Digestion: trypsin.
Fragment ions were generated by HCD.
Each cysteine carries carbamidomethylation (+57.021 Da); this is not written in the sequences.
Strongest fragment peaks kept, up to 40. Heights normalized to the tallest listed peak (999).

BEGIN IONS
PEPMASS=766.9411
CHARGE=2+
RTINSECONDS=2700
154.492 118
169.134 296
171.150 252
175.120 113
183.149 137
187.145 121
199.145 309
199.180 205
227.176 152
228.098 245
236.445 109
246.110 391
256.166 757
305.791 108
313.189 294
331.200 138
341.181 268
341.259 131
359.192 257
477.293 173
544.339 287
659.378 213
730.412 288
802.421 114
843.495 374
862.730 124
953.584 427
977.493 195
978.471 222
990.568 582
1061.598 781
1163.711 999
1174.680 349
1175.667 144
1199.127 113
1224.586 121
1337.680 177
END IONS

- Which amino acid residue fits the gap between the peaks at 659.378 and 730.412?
  It works out to 71.034, which fits alanine (A) (residue mass 71.037).

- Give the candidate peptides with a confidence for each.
  SGTILAFLADNGIIK 99%

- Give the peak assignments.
  544.339 y5, 659.378 y6, 730.412 y7, 843.495 y8, 990.568 y9, 1061.598 y10, 1174.680 y11, 246.110 b3, 359.192 b4, 228.098 b3-H2O, 341.181 b4-H2O, 331.200 a4, 199.180 IL-CO internal, 227.176 IL internal

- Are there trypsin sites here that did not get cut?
  No.

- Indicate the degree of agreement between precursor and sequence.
  The mass error is +4.3 ppm, as the calculated m/z is 766.9378.